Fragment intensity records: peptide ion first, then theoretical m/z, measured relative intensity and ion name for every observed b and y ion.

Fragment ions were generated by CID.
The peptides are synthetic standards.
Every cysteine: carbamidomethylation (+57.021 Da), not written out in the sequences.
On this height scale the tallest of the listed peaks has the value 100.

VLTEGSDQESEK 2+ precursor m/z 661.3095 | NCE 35
213.160	11	b2
314.207	9	b3
363.187	8	y3
443.250	8	b4
492.230	6	y4
500.271	4	b5
555.233	100	y10(2+)
587.304	4	b6
611.775	15	y11(2+)
620.289	9	y5
702.330	4	b7
735.316	13	y6
822.348	19	y7
830.389	4	b8
879.369	72	y8
959.432	6	b9
1008.412	30	y9
1046.464	2	b10
1109.459	79	y10
1175.506	6	b11

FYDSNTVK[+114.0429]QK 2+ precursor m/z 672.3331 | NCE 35
275.171	8	y2
311.139	20	b2
416.238	1	y6(2+)
426.166	24	b3
459.754	2	y7(2+)
513.198	7	b4
517.309	100	y3
598.799	21	y9(2+)
616.378	34	y4
627.241	8	b5
717.425	32	y5
728.289	6	b6
827.357	10	b7
831.468	22	y6
918.500	39	y7
1033.527	76	y8
1069.495	14	b8
1196.591	1	y9
1197.553	10	b9

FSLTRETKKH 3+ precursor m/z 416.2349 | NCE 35
156.077	42	y1
235.108	22	b2
257.161	17	y4(2+)
284.172	3	y2
303.174	3	b5(2+)
321.682	8	y5(2+)
367.695	6	b6(2+)
399.733	25	y6(2+)
449.239	3	b4
450.257	20	y7(2+)
482.267	9	b8(2+)
506.799	100	y8(2+)
513.314	3	y4
546.314	67	b9(2+)
550.315	94	y9(2+)
734.383	8	b6
835.431	2	b7
963.526	8	b8

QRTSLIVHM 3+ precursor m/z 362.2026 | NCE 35
150.058	11	y1
193.611	2	b3(2+)
237.127	18	b4(2+)
250.138	52	y4(2+)
285.167	11	b2
287.117	11	y2
293.669	35	b5(2+)
306.681	31	y5(2+)
350.211	35	b6(2+)
386.215	100	b3
399.745	1	b7(2+)
400.720	2	y7(2+)
468.275	23	b8(2+)
473.247	26	b4
478.771	4	y8(2+)
499.270	99	y4
586.331	44	b5
612.354	6	y5
699.415	2	b6